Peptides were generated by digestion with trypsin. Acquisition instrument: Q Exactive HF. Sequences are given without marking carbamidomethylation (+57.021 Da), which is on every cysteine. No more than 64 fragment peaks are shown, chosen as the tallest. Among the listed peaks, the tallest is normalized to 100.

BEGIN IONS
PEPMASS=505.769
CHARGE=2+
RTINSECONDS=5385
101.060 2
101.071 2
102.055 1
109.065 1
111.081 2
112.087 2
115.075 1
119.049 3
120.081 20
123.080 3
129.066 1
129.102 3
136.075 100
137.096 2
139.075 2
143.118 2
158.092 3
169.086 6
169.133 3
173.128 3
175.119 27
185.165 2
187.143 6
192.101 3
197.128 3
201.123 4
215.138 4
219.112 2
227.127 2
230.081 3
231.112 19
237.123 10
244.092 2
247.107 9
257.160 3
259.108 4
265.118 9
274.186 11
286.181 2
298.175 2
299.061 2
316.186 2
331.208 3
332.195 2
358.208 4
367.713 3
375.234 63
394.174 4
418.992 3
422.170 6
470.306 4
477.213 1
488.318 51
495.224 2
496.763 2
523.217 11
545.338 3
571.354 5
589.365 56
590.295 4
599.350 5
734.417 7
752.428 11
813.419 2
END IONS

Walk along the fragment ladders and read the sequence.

Converting the precursor at m/z 505.769 (2+) to neutral mass gives 1009.523 Da.

Reading the y ions from the C-terminus, with water plus a proton (19.018) as the start:
y1 175.119: +156.101 = R
y2 274.186: +99.067 = V
y3 375.234: +101.048 = T
y4 488.318: +113.084 = L/I
y5 589.365: +101.047 = T
y6 752.428: +163.063 = Y
Whole peptide (MH+) minus the last y ion: 258.10 = maybe E + E

b series, read from the N-terminus, starting from a proton (1.007):
b2 259.108: +258.101 = maybe E + E
b3 422.170: +163.062 = Y
b4 523.217: +101.047 = T

So far the sequence reads <258.101>YTLTVR, with masses in place of the unread parts. Read L as L or I.

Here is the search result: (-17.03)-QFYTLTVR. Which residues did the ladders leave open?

(-17.03)-QF weighs 258.100, for the gap of 258.101.
Whole peptide: calculated 1009.523 Da, measured 1009.523.

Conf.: almost certain
Fragment annotation: {"101.07": "imm. Q", "112.09": "imm. R-NH3", "120.08": "imm. F", "136.08": "imm. Y", "158.09": "y1-NH3", "173.13": "internal TV-CO", "175.12": "y1", "187.14": "internal TL-CO", "197.13": "internal TL-H2O", "201.12": "internal TV", "215.14": "internal TL", "231.11": "a2", "237.12": "internal YT-CO", "247.11": "internal YT-H2O", "257.16": "y2-NH3", "259.11": "b2", "265.12": "internal YT", "274.19": "y2", "286.18": "y5-H2O²⁺", "298.18": "internal TLT-H2O", "316.19": "internal TLT", "358.21": "y3-NH3", "367.71": "y6-H2O²⁺", "375.23": "y3", "394.17": "a3", "422.17": "b3", "470.31": "y4-H2O", "488.32": "y4", "495.22": "a4", "496.76": "precursor-H2O²⁺", "523.22": "b4", "571.35": "y5-H2O", "589.37": "y5", "734.42": "y6-H2O", "752.43": "y6"}